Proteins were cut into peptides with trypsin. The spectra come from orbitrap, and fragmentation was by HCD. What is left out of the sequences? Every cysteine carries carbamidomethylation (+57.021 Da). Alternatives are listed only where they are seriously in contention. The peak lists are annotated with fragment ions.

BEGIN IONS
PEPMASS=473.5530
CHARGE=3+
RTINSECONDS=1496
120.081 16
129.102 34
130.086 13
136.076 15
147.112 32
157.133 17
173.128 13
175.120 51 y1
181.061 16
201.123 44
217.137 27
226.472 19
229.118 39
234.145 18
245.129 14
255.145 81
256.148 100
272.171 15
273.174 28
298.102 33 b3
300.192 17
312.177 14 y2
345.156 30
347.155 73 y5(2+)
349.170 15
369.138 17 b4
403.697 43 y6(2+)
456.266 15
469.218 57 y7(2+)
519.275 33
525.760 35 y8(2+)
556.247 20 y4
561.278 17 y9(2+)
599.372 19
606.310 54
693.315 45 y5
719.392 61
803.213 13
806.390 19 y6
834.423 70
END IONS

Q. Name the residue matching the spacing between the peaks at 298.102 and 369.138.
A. Peak-to-peak difference 71.036; matches alanine (A), residue mass 71.037.

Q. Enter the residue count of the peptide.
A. 12 residues long.

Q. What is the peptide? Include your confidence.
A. [-17.0265]-QDAAIMLHDEHR
Conf.: confident

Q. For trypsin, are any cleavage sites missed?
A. Missed cleavages: none.

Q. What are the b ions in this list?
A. b3 and b4.